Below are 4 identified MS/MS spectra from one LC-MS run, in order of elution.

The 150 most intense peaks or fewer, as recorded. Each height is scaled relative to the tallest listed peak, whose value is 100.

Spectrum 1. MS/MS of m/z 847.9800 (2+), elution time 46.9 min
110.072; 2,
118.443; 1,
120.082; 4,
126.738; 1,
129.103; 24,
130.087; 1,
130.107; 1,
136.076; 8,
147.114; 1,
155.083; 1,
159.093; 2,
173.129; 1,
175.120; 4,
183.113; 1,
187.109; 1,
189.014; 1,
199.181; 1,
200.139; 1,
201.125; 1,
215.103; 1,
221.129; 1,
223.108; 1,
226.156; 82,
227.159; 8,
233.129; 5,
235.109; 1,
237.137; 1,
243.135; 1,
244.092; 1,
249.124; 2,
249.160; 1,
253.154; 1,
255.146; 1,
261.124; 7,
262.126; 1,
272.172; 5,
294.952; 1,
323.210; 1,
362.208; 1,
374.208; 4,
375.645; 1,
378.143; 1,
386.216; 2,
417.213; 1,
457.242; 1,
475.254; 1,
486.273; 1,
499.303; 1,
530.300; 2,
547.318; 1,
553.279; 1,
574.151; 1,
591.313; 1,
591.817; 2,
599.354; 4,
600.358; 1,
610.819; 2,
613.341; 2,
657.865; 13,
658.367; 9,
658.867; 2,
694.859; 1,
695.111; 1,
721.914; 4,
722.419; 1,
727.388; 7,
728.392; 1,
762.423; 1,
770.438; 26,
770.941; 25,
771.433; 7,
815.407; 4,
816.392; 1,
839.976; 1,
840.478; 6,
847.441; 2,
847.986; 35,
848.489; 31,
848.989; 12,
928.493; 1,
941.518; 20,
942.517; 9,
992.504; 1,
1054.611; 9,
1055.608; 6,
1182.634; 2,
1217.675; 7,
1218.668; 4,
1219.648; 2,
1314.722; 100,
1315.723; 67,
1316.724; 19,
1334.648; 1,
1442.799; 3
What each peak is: [(1314.722, "y11"), (226.156, "internal PK"), (1315.723, "y11 M+1"), (847.986, "precursor++"), (848.489, "precursor++ M+1"), (770.438, "y13++"), (770.941, "y13++ M+1"), (941.518, "y8"), (1316.724, "y11 M+2"), (657.865, "y11++"), (848.989, "precursor++ M+2"), (942.517, "y8 M+1"), (1054.611, "y9"), (658.367, "y11++ M+1"), (227.159, "internal PK M+1"), (136.076, "immonium Y"), (261.124, "internal PY"), (1217.675, "y10"), (727.388, "y6"), (840.478, "y7"), (1055.608, "y9 M+1"), (233.129, "internal PY-CO"), (272.172, "y2"), (374.208, "internal PYI"), (1218.668, "y10 M+1"), (721.914, "y12++"), (599.354, "internal PKPYI"), (175.120, "y1"), (1442.799, "y12"), (658.867, "y11++ M+2"), (386.216, "y3"), (613.341, "y5"), (728.392, "y6 M+1"), (722.419, "y12++ M+1"), (255.146, "y2-NH3"), (253.154, "b2"), (486.273, "internal PKPY"), (499.303, "y4"), (600.358, "internal PKPYI M+1"), (475.254, "internal PYIT"), (323.210, "internal PKP"), (262.126, "internal PY M+1")]
Possible peptides:
- (+42.01)-LPKPYITINNLNPR	90%

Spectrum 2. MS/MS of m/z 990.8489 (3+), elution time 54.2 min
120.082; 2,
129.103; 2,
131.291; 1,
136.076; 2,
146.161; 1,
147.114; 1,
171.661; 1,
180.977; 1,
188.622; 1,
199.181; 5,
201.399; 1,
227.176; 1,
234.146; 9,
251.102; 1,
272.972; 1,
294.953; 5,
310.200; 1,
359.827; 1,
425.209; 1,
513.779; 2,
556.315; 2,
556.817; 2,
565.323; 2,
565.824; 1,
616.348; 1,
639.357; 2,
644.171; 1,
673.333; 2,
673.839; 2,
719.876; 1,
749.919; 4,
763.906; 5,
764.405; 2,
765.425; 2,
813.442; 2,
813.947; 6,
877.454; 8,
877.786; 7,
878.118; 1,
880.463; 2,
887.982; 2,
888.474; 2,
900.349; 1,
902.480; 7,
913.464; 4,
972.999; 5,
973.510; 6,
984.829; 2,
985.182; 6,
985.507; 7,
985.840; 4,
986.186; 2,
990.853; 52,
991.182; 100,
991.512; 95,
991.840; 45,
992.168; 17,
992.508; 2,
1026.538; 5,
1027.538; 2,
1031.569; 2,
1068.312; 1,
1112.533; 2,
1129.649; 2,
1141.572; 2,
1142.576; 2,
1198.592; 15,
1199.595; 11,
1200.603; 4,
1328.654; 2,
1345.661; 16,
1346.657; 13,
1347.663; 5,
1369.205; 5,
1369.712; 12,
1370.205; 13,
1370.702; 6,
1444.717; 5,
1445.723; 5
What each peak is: [(991.182, "precursor+++ M+1"), (991.512, "precursor+++ M+2"), (990.853, "precursor+++"), (991.840, "precursor+++ M+3"), (1345.661, "y11"), (1198.592, "y10"), (1346.657, "y11 M+1"), (1370.205, "b22++ M+2"), (1369.712, "b22++ M+1"), (1199.595, "y10 M+1"), (234.146, "y2"), (902.480, "b7"), (1370.702, "b22++ M+3"), (985.182, "precursor-NH3+++"), (199.181, "a2"), (1445.723, "y12 M+1"), (1026.538, "y8"), (1347.663, "y11 M+2"), (1369.205, "b22++"), (972.999, "b16++"), (1444.717, "y12"), (763.906, "b12++"), (1200.603, "y10 M+2"), (673.333, "y11++"), (813.442, "b13++"), (984.829, "precursor-H2O+++"), (1141.572, "y9"), (764.405, "b12++ M+1"), (120.082, "immonium F"), (1027.538, "y8 M+1"), (565.323, "b9++"), (1129.649, "b9"), (556.315, "b9-H2O++"), (1142.576, "y9 M+1"), (673.839, "y11++ M+1"), (1328.654, "y11-NH3"), (556.817, "b9-H2O++ M+1"), (129.103, "y1-H2O"), (513.779, "y8++"), (765.425, "y6"), (136.076, "immonium Y"), (227.176, "b2"), (565.824, "b9++ M+1"), (147.114, "y1"), (251.102, "internal SY")]
Possible peptides:
- IIDQRFEKVSYFVFGDFNFRLDSK	90%
Source protein: Inositol polyphosphate-5-phosphatase A (INPP5A, Q14642)

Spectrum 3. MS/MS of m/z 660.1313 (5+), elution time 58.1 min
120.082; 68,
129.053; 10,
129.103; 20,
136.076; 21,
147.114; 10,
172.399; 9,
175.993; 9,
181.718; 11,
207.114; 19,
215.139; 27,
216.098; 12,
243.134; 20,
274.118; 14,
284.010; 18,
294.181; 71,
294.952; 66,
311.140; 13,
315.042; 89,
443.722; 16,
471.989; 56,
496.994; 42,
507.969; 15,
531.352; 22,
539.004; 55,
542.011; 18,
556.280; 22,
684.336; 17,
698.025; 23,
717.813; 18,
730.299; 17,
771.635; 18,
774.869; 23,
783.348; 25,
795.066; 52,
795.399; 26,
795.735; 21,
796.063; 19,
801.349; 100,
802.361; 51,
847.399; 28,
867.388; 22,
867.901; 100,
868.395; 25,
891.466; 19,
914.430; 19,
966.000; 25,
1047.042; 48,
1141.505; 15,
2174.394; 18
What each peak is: [(801.349, "b7"), (294.181, "y2"), (120.082, "immonium F"), (795.066, "y19+++"), (847.399, "y6"), (795.399, "y19+++ M+1"), (783.348, "b7-H2O"), (698.025, "y16+++"), (556.280, "y4"), (136.076, "immonium Y"), (795.735, "y19+++ M+2"), (129.103, "y1-H2O"), (796.063, "y19+++ M+3"), (891.466, "y14++"), (914.430, "b8"), (684.336, "y5"), (216.098, "b2"), (147.114, "y1")]
Possible peptides:
- SQEHFTALGSFYFLHESLKNIYQFDFK	90%
Source protein: Inositol polyphosphate-5-phosphatase A (INPP5A, Q14642)

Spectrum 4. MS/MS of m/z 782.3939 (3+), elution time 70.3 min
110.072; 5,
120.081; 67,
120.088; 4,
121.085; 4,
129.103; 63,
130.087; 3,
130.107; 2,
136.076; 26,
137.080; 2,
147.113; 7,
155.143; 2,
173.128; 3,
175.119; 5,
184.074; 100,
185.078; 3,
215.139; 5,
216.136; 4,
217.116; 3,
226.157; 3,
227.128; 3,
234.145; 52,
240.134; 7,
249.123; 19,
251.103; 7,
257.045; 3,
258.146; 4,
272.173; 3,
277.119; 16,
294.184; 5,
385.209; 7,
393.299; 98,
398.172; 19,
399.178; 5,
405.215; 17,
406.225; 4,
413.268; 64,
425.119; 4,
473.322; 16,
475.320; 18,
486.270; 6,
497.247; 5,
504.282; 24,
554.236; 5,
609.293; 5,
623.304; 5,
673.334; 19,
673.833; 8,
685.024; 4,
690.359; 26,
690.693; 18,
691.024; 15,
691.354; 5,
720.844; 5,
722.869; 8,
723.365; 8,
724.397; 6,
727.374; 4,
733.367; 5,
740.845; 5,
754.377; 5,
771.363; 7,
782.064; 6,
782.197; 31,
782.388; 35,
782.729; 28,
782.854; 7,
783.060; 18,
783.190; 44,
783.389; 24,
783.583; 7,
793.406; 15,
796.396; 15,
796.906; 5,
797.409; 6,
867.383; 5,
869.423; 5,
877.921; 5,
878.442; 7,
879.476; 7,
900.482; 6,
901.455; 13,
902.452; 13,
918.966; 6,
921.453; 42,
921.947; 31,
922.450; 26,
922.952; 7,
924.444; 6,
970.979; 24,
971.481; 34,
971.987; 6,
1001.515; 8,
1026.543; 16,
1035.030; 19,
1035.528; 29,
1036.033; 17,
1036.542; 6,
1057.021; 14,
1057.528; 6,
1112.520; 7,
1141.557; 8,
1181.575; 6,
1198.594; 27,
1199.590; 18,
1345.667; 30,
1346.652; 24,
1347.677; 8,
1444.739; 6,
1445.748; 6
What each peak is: [(120.081, "immonium F"), (129.103, "y1-H2O"), (234.145, "y2"), (921.453, "y15++"), (971.481, "y16++ M+1"), (921.947, "y15++ M+1"), (1345.667, "y11"), (1035.528, "y17++ M+1"), (1198.594, "y10"), (690.359, "y17+++"), (922.450, "y15++ M+2"), (136.076, "immonium Y"), (504.282, "b4"), (970.979, "y16++"), (398.172, "internal SYF"), (1035.030, "y17++"), (249.123, "a2"), (673.334, "y11++"), (1199.590, "y10 M+1"), (690.693, "y17+++ M+1"), (1036.033, "y17++ M+2"), (405.215, "b3"), (277.119, "b2"), (1026.543, "y8"), (691.024, "y17+++ M+2"), (796.396, "y13++"), (902.452, "b7 M+1"), (901.455, "b7"), (1141.557, "y9"), (723.365, "y12++ M+1"), (673.833, "y11++ M+1"), (722.869, "y12++"), (147.113, "y1"), (251.103, "internal SY"), (879.476, "y7"), (240.134, "internal EK-H2O"), (922.952, "y15++ M+3"), (1036.542, "y17++ M+3"), (971.987, "y16++ M+2"), (1445.748, "y12 M+1"), (1444.739, "y12"), (486.270, "b4-H2O"), (1181.575, "y10-NH3"), (877.921, "y14++"), (754.377, "b6"), (691.354, "y17+++ M+3"), (869.423, "y14-NH3++"), (733.367, "y18+++"), (399.178, "internal SYF M+1"), (121.085, "immonium F M+1"), (258.146, "internal EK"), (216.136, "y2-H2O"), (217.116, "y2-NH3"), (130.087, "y1-NH3"), (137.080, "immonium Y M+1"), (130.107, "y1-H2O M+1")]
Possible peptides:
- FEKVSYFVFGDFNFRLDSK	99%
Source protein: Inositol polyphosphate-5-phosphatase A (INPP5A, Q14642)

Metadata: Origin (species): Homo sapiens. Proteolytic enzyme: trypsin. The method of fragmentation was HCD.